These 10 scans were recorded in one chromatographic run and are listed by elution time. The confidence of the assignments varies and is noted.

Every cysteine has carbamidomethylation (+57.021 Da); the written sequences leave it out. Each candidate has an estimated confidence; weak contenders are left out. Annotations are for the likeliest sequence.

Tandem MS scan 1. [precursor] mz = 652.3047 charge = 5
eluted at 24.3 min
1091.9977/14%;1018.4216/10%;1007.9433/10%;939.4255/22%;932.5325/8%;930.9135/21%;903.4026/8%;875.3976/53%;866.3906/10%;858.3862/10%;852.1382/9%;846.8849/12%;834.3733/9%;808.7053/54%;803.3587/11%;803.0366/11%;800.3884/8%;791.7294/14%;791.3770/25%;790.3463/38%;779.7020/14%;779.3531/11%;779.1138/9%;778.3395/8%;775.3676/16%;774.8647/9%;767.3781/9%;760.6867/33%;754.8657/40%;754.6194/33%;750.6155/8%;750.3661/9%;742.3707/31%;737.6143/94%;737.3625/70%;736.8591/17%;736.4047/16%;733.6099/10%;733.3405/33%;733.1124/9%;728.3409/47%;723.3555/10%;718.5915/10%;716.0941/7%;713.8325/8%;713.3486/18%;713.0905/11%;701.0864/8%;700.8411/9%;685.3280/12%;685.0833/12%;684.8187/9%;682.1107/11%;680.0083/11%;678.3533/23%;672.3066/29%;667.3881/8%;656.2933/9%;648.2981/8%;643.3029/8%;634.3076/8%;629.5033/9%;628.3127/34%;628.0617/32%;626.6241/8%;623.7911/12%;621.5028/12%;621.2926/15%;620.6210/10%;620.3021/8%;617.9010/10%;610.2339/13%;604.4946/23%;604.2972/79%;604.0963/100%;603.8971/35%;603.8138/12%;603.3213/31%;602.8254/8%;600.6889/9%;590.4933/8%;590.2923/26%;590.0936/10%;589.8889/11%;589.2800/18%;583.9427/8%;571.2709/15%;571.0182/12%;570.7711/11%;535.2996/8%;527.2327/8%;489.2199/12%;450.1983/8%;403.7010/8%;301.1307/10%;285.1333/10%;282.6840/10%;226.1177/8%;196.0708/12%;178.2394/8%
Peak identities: 450.1983 = y4, 610.2339 = y5, 1018.4216 = y9, 656.2933 = y11^2, 489.2199 = y13^3, 790.3463 = y15^2, 527.2327 = y15^3, 846.8849 = y16^2, 875.3976 = y17^2, 583.9427 = y17^3, 939.4255 = y18^2, 626.6241 = y18^3, 1007.9433 = y19^2, 672.3066 = y19^3, 1091.9977 = y21^2, 728.3409 = y21^3, 760.6867 = y22^3, 808.7053 = y24^3, 590.0936 = y29^5, 834.3733 = b8, 754.8657 = b15^2, 779.7020 = b24^3, 866.3906 = y17-18^2, 930.9135 = y18-17^2, 736.4047 = b8-98, 903.4026 = b9-18, 774.8647 = b16-17^2, 590.2923 = y29^5 M+1, 590.4933 = y29^5 M+2, 775.3676 = b16-17^2 M+1
Candidate sequences:
1. GSS(ph)PIRGVSGPPAHQGLGGPGHRPSSHCGMDK | 0.70
2. GS(ph)SPIRGVSGPPAHQGLGGPGHRPSSHCGMDK | 0.15
Localization is not certain.
Species: Mus musculus

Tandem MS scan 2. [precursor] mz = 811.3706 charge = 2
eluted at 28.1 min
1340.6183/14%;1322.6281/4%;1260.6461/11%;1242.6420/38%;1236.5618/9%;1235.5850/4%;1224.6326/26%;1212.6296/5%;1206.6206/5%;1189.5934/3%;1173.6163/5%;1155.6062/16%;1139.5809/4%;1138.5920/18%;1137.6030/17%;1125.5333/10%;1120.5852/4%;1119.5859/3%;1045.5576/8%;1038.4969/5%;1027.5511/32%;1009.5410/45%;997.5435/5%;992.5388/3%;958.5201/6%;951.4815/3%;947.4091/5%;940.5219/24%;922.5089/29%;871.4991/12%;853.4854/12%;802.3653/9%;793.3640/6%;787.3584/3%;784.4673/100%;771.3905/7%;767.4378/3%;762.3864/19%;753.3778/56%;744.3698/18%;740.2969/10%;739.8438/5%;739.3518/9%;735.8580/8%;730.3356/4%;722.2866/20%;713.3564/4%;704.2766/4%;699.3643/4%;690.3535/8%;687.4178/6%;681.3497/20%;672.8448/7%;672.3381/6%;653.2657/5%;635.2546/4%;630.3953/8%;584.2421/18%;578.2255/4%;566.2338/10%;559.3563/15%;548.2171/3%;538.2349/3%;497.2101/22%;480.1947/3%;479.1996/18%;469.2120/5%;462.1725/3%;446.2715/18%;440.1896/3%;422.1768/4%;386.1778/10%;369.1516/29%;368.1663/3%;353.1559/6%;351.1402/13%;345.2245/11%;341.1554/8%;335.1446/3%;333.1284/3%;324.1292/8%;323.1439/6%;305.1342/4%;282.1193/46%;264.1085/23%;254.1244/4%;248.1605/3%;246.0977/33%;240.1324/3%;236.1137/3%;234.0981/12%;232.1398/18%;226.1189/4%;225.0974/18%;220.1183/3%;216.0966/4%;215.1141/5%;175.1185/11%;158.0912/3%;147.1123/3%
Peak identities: 175.1185 = y1, 232.1398 = y2, 345.2245 = y3, 446.2715 = y4, 559.3563 = y5, 630.3953 = y6, 687.4178 = y7, 784.4673 = y8, 871.4991 = y9, 1038.4969 = y10, 1125.5333 = y11, 1340.6183 = y13, 282.1193 = b3, 369.1516 = b4, 497.2101 = b5, 584.2421 = b6, 158.0912 = y1-17, 215.1141 = y2-17, 767.4378 = y8-17, 853.4854 = y9-18, 940.5219 = y10-98, 1027.5511 = y11-98, 1155.6062 = y12-98, 1235.5850 = y12-18, 1236.5618 = y12-17, 1242.6420 = y13-98, 690.3535 = y14-98^2, 730.3356 = y14-18^2, 264.1085 = b3-18, 351.1402 = b4-18, 479.1996 = b5-18, 566.2338 = b6-18, 653.2657 = b7-98, 740.2969 = b8-98, 254.1244 = a3, 341.1554 = a4, 469.2120 = a5, 762.3864 = precursor-98^2, 802.3653 = precursor-18^2, 216.0966 = SQ internal, 225.0974 = SH internal, 226.1189 = PGA internal, 335.1446 = HSQ-18 internal, 353.1559 = HSQ internal, 440.1896 = SHSQ internal
Candidate sequences:
1. GSHSQSS(ph)SPGALTLGR | 0.75
2. GSHSQSSS(ph)PGALTLGR | 0.25
Localization is not certain.
Species: Mus musculus

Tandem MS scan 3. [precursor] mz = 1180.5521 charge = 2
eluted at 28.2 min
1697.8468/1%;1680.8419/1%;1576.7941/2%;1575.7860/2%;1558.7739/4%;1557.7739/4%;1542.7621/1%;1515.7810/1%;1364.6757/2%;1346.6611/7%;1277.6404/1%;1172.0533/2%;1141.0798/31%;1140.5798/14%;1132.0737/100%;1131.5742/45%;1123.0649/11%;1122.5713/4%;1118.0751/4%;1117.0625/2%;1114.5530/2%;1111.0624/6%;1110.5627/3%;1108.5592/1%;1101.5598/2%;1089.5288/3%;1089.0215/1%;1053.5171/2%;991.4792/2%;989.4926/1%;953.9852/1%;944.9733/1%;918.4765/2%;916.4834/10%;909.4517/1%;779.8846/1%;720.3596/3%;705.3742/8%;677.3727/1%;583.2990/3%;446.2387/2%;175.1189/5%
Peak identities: 175.1189 = y1, 446.2387 = y4, 583.2990 = y5, 720.3596 = y6, 916.4834 = y8, 705.3742 = b7, 1277.6404 = b13, 1557.7739 = y15-98, 1346.6611 = b14-98, 1131.5742 = precursor-98^2, 1172.0533 = precursor-17^2, 1132.0737 = precursor-98^2 M+1, 1558.7739 = y15-98 M+1
Candidate sequences:
1. LSYAGGRPPSYAGS(ph)PVHHAAER | 0.85
Calculated monoisotopic mass: 2359.0859 Da
Backbone bonds with an ion: 7 of 21
Species: Mus musculus

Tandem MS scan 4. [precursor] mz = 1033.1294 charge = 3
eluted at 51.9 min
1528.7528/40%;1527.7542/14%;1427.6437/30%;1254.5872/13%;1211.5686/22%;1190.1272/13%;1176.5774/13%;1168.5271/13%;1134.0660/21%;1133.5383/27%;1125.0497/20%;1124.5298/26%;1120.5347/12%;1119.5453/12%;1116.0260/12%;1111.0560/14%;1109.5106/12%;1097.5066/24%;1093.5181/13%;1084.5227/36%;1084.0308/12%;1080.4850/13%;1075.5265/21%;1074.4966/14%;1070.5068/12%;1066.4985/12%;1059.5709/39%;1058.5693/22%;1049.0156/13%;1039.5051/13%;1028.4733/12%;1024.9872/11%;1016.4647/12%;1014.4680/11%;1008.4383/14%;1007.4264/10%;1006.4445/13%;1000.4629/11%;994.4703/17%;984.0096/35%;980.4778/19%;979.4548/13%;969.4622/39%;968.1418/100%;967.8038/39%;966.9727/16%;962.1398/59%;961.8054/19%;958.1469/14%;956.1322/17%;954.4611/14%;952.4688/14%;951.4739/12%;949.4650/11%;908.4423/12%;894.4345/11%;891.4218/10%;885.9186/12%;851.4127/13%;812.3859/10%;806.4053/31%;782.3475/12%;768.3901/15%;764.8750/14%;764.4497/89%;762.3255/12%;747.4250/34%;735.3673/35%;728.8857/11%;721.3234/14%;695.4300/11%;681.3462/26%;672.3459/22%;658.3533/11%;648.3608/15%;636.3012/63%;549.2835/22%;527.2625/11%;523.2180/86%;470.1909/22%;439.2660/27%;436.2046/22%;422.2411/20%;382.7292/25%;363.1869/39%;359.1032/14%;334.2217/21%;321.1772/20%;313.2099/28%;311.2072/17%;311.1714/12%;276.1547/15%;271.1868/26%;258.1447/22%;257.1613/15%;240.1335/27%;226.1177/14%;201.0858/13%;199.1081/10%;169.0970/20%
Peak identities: 276.1547 = y2, 363.1869 = y3, 523.2180 = y4, 636.3012 = y5, 735.3673 = y6, 806.4053 = y7, 969.4622 = y8, 1211.5686 = y10, 1427.6437 = y12, 313.2099 = b2, 695.4300 = b6, 1133.5383 = b10, 258.1447 = y2-18, 764.4497 = b7-98, 382.7292 = b7-98^2, 1097.5066 = b19-98^2, 1000.4629 = precursor-98^3
Candidate sequences:
1. RRPVSVS(ph)PSSS(ph)QEISENQYAVICSEK | 0.45
2. RRPVSVS(ph)PSS(ph)SQEISENQYAVICSEK | 0.25
3. RRPVSVS(ph)PS(ph)SSQEISENQYAVICSEK | 0.20
4. RRPVSVS(ph)PSSSQEIS(ph)ENQYAVICSEK | 0.05
Localization is not certain.
Species: Mus musculus

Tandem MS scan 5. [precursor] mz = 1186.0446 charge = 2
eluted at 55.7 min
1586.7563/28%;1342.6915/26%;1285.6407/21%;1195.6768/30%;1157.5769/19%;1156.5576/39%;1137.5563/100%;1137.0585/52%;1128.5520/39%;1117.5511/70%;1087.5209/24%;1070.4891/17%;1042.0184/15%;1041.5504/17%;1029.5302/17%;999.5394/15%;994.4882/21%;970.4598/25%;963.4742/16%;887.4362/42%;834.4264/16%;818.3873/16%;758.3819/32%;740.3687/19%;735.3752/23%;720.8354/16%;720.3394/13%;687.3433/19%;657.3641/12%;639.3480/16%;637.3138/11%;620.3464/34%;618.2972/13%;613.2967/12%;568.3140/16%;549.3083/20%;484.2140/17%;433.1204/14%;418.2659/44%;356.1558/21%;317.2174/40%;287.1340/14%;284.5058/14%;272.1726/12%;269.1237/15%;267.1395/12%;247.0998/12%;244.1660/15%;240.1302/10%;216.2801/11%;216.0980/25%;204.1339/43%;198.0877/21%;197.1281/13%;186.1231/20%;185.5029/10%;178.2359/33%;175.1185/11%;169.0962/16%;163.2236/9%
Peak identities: 204.1339 = y2, 317.2174 = y3, 418.2659 = y4, 549.3083 = y5, 620.3464 = y6, 735.3752 = y7, 834.4264 = y8, 963.4742 = y9, 1117.5511 = y11, 216.0980 = b3, 287.1340 = b4, 687.3433 = b8, 758.3819 = b9, 887.4362 = b10, 1087.5209 = b12, 186.1231 = y2-18, 1285.6407 = y13-98, 1586.7563 = y16-98, 1029.5302 = y21-98^2, 198.0877 = b3-18, 269.1237 = b4-18, 356.1558 = b5-18, 484.2140 = b6-18, 740.3687 = b9-18, 970.4598 = b11-18, 1156.5576 = b13-98, 720.3394 = b16-98^2, 1137.0585 = precursor-98^2, 720.8354 = b16-98^2 M+1, 1137.5563 = precursor-98^2 M+1
Candidate sequences:
1. AGSASQGKAETVS(ph)PGEVDAMTLGK | 0.98
Calculated monoisotopic mass: 2370.0774 Da
Backbone bonds with an ion: 15 of 23
Species: Mus musculus

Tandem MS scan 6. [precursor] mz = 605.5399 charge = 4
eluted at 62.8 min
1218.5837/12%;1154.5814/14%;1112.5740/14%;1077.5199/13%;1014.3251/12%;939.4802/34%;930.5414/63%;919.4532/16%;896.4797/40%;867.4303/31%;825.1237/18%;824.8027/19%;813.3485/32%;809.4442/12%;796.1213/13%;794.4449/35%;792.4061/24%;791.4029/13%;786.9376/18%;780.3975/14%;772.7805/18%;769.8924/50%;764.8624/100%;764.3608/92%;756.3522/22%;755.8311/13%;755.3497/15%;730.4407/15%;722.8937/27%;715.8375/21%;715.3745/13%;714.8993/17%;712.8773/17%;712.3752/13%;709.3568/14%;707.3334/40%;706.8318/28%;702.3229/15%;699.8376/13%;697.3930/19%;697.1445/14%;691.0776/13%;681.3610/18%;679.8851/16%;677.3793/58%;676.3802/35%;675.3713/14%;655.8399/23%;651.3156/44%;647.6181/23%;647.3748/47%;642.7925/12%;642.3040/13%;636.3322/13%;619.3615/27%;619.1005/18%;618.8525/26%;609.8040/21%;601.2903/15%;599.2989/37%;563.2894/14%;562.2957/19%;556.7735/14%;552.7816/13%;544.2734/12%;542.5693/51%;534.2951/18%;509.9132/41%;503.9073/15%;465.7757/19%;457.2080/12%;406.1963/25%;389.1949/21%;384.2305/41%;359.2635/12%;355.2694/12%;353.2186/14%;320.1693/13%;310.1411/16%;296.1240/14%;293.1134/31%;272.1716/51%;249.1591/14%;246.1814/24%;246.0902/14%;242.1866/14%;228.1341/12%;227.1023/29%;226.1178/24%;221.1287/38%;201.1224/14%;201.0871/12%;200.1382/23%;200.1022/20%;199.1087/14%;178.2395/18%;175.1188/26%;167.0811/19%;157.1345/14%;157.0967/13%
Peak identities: 246.1814 = y2, 359.2635 = y3, 730.4407 = y6, 1218.5837 = y10, 609.8040 = y10^2, 813.3485 = y13^2, 542.5693 = y13^3, 242.1866 = b2, 355.2694 = b3, 647.3748 = b5, 794.4449 = b6, 651.3156 = y11-98^2, 715.8375 = y12-98^2, 764.3608 = y13-98^2, 764.8624 = y13-98^2 M+1
Candidate sequences:
1. IKIYEFPET(ph)DDEEENKLVK | 0.99
Calculated monoisotopic mass: 2418.1244 Da
Backbone bonds with an ion: 8 of 18
Species: Mus musculus

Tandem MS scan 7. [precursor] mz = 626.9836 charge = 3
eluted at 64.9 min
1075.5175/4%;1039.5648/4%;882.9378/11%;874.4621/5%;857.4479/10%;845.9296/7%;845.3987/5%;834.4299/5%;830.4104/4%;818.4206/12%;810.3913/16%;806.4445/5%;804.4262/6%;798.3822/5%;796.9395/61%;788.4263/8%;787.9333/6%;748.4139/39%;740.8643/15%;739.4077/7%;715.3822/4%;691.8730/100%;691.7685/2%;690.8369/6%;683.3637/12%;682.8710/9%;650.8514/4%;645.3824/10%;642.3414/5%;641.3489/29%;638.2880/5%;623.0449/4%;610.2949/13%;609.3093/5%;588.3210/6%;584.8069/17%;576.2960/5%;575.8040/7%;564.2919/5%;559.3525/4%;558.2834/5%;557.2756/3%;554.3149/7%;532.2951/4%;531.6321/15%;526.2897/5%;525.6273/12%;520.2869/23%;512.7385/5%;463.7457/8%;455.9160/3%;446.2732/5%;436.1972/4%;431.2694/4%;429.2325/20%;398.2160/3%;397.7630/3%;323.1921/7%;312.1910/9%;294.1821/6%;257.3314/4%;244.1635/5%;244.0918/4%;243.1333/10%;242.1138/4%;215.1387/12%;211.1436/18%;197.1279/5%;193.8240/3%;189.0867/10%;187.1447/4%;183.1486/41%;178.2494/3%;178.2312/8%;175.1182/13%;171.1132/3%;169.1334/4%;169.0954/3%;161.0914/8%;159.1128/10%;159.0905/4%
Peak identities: 175.1182 = y1, 645.3824 = y5, 323.1921 = y5^2, 857.4479 = y7, 429.2325 = y7^2, 512.7385 = y8^2, 740.8643 = y12^2, 845.9296 = y14^2, 564.2919 = y14^3, 189.0867 = b2, 463.7457 = y8-98^2, 1039.5648 = y9-98, 520.2869 = y9-98^2, 584.8069 = y10-98^2, 641.3489 = y11-98^2, 691.8730 = y12-98^2, 748.4139 = y13-98^2, 796.9395 = y14-98^2, 161.0914 = a2, 183.1486 = PL-28 internal, 187.1447 = LT-28 internal, 197.1279 = LT-18 internal, 211.1436 = PL internal, 215.1387 = LT internal, 243.1333 = LE internal, 294.1821 = TPL-18 internal, 312.1910 = TPL internal, 554.3149 = PLTLE internal
Candidate sequences:
1. STPLTLEIS(ph)PDNSLRR | 0.99
Calculated monoisotopic mass: 1877.9248 Da
Backbone bonds with an ion: 6 of 15
Species: Mus musculus

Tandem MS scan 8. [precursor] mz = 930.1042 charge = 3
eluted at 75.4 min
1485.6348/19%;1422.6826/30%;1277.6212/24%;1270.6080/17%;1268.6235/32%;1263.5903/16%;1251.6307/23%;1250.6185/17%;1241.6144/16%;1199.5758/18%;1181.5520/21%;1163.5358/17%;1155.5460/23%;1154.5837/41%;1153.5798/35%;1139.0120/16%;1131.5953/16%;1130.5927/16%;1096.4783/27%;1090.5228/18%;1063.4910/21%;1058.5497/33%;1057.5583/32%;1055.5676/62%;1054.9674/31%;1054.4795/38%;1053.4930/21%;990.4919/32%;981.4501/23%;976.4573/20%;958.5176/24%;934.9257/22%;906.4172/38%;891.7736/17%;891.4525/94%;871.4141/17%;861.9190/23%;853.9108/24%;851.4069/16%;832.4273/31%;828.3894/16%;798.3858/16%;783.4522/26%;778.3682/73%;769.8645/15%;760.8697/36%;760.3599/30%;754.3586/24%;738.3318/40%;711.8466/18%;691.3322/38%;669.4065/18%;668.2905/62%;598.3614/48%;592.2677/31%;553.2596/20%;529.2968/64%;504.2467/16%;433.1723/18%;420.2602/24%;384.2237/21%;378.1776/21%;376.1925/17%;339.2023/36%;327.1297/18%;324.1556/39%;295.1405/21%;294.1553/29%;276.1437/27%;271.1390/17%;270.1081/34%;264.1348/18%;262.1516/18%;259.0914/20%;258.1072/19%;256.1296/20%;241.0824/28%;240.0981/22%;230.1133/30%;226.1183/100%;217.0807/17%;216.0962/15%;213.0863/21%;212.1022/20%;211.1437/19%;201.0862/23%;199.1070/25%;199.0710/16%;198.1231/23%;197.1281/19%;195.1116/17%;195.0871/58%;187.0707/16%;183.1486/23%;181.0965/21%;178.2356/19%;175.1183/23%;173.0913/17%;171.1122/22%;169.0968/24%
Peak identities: 175.1183 = y1, 262.1516 = y2, 376.1925 = y3, 592.2677 = y5, 691.3322 = y6, 778.3682 = y7, 891.4525 = y8, 1153.5798 = y10, 1422.6826 = y13, 711.8466 = y13^2, 195.0871 = b2, 294.1553 = b3, 760.3599 = y7-18, 276.1437 = b3-18, 270.1081 = PGD internal, 433.1723 = PGDY internal, 1154.5837 = y10 M+1
Candidate sequences:
1. HGVFLVRDSSTS(ph)PGDYVLSVSENSR | 0.40
2. HGVFLVRDS(ph)STSPGDYVLSVSENSR | 0.30
3. HGVFLVRDSS(ph)TSPGDYVLSVSENSR | 0.20
4. HGVFLVRDSST(ph)SPGDYVLSVSENSR | 0.10
Localization is not certain.
Species: Mus musculus

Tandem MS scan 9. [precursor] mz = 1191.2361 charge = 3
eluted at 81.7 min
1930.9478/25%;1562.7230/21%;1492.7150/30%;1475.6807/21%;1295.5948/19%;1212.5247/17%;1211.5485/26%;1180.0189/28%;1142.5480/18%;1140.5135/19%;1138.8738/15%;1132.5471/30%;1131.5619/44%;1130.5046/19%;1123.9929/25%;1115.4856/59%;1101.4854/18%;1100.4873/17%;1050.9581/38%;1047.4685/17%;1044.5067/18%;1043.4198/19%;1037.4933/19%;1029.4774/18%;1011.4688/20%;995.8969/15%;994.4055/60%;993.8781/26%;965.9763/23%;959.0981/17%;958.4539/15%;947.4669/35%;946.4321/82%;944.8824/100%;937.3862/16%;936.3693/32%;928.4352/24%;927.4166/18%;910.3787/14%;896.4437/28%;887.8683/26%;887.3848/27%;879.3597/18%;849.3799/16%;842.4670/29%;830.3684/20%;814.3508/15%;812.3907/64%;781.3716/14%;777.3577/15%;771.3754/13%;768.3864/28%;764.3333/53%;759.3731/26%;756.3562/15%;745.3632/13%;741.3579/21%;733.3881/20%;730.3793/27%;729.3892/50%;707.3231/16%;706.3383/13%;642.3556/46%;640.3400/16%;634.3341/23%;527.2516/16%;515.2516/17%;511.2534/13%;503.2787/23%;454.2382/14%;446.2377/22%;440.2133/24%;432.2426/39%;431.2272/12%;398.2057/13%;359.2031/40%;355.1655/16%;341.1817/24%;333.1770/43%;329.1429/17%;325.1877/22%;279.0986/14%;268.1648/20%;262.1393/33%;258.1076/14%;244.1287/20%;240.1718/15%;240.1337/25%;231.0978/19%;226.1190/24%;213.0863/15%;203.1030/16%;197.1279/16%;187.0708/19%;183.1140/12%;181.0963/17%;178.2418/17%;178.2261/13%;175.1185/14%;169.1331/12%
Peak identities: 175.1185 = y1, 359.2031 = y3, 446.2377 = y4, 642.3556 = y6, 729.3892 = y7, 842.4670 = y8, 1131.5619 = y11, 1492.7150 = y14, 830.3684 = y15^2, 329.1429 = b4, 706.3383 = b7, 1475.6807 = y14-17, 781.3716 = y15-98^2, 759.3731 = b8-18, 244.1287 = a3
Candidate sequences:
1. SSPGLYTAPVQDSLQPTAVS(ph)PTYSSDISPVSPSR | 0.75

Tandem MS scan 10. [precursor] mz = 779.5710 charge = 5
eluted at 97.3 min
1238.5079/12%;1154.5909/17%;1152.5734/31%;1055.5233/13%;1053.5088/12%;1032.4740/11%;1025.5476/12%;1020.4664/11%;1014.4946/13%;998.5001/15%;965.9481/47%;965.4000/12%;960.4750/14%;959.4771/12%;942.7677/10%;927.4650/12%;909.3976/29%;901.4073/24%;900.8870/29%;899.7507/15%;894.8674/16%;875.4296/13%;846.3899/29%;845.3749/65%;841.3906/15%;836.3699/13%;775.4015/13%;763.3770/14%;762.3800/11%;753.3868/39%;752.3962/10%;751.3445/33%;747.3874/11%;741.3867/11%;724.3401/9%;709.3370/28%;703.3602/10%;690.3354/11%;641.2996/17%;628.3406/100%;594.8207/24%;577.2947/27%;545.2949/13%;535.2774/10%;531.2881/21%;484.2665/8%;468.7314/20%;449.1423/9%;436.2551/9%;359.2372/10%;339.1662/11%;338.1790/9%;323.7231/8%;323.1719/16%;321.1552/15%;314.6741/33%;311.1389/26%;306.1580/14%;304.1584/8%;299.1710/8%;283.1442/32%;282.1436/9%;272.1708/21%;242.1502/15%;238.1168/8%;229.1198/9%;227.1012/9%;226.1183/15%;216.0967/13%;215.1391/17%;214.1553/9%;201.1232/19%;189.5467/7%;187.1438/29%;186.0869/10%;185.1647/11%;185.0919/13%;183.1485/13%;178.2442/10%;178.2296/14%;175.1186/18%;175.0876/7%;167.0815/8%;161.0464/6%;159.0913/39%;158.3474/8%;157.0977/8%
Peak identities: 175.1186 = y1, 359.2372 = y3, 531.2881 = y5, 628.3406 = y6, 314.6741 = y6^2, 998.5001 = y9, 1055.5233 = y10, 1152.5734 = y11, 215.1391 = b2, 836.3699 = b7, 965.4000 = b8, 1238.5079 = b11, 229.1198 = y4-17^2, 306.1580 = y6-17^2, 187.1438 = a2, 299.1710 = QVA internal, 339.1662 = PGPS internal, 159.0913 = immonium W
Candidate sequences:
1. TLYEEAEEASDISQQVANLAIS(ph)PTTPGPSWPGDALR | 0.40
2. TLYEEAEEASDIS(ph)QQVANLAISPTTPGPSWPGDALR | 0.20
3. TLYEEAEEASDISQQVANLAISPTT(ph)PGPSWPGDALR | 0.20
4. TLYEEAEEASDISQQVANLAISPT(ph)TPGPSWPGDALR | 0.05
Localization is not certain.
Species: Mus musculus

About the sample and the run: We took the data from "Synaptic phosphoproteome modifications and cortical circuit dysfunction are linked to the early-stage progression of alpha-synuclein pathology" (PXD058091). Biological source: Mus musculus. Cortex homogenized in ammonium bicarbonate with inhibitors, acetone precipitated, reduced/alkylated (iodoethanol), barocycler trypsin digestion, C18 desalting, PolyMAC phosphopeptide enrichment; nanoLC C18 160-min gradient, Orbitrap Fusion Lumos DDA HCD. The sample: strain: C57; material: sensorimotor cortex homogenate; treatment: alpha-synuclein preformed fibrils; time: 3 months post-injection; extract: phosphopeptide enrichment (PolyMAC). The protease here was trypsin. Instrument: Orbitrap Fusion Lumos; fragmentation: HCD.